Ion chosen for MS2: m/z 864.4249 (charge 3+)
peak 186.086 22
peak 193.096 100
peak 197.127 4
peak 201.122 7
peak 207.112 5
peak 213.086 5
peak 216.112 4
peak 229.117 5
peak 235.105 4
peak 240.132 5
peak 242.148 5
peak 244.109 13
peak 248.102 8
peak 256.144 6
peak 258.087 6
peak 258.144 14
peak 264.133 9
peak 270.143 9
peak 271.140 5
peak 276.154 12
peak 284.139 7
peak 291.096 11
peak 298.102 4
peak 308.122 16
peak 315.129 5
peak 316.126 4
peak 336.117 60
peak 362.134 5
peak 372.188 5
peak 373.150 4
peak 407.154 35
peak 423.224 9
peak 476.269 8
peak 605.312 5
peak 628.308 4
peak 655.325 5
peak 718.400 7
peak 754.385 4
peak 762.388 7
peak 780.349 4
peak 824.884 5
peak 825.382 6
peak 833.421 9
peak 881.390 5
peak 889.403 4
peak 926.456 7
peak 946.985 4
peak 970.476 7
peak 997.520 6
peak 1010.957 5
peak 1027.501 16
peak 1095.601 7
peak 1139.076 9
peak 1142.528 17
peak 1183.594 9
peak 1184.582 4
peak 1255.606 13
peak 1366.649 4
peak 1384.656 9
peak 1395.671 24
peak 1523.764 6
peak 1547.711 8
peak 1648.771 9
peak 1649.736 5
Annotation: 276.154 y2 | 423.224 y3 | 926.456 y8 | 1183.594 y11 | 1395.671 y13 | 1523.764 y14 | 762.388 y14^2 | 946.985 y18^2 | 997.520 y19^2 | 1139.076 y21^2 | 186.086 b2 | 315.129 b3 | 258.144 y2-H2O | 298.102 b3-NH3 | 242.148 internal LGA | 271.140 internal AQA | 372.188 internal TAQA
First choice: ANEPWTAQAVKPDGSLGAEFVFEK, probability 90%
Modified residues: none | Elemental formula: C118H175N29O37 | Mass error: -6.7 ppm | Share of listed intensity explained: 23% | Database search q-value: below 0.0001 | Taxon: Phaeodactylum tricornutum | Neutral mass: 2590.253 Da

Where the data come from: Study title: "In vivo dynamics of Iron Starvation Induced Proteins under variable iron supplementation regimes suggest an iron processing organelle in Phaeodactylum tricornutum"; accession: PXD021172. Source species: Phaeodactylum tricornutum. Experimental condition: material: cells. Digestion of the proteins employed trypsin. Note that the instrument was Q Exactive Plus.